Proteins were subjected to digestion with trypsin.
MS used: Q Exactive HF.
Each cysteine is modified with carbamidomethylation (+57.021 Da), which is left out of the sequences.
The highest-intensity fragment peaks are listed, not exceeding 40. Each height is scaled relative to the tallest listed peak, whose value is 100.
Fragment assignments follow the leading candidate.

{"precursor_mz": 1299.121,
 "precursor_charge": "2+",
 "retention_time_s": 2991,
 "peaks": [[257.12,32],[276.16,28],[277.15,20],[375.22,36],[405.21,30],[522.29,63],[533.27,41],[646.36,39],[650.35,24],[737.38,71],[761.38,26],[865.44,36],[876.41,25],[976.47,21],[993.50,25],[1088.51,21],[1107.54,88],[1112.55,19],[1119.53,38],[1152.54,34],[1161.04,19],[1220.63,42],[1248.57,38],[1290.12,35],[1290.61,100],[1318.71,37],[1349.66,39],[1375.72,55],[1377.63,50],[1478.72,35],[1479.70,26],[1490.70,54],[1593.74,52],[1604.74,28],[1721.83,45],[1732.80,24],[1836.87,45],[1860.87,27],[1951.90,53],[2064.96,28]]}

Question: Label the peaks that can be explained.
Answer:
  1290.61 precursor-NH3++
  1107.54 y9
  737.38 y6
  522.29 y4
  1490.70 b12
  1951.90 y16
  1593.74 y13
  1377.63 b11
  1721.83 y14
  1836.87 y15
  1220.63 y10
  533.27 b4
  646.36 b5
  1349.66 y11
  1119.53 b9
  1248.57 b10
  375.22 y3
  865.44 y7
  1478.72 y12
  1290.12 precursor-H2O++
  1152.54 b19-H2O++
  257.12 int QQ
  405.21 b3
  2064.96 y17
  1604.74 b13
  276.16 y2
  1860.87 b15
  761.38 b6
  993.50 y8
  876.41 b7
  650.35 y5
  1732.80 b14
  1088.51 y18-NH3++
  976.47 y8-NH3
  277.15 b2
  1161.04 y19++

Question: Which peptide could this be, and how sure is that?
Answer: LYQQLDDKDEEINQQSQFVEK
Confidence: 0.99

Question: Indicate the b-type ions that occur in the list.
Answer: b2, b3, b4, b5, b6, b7, b9, b10, b11, b12, b13, b14 and b15.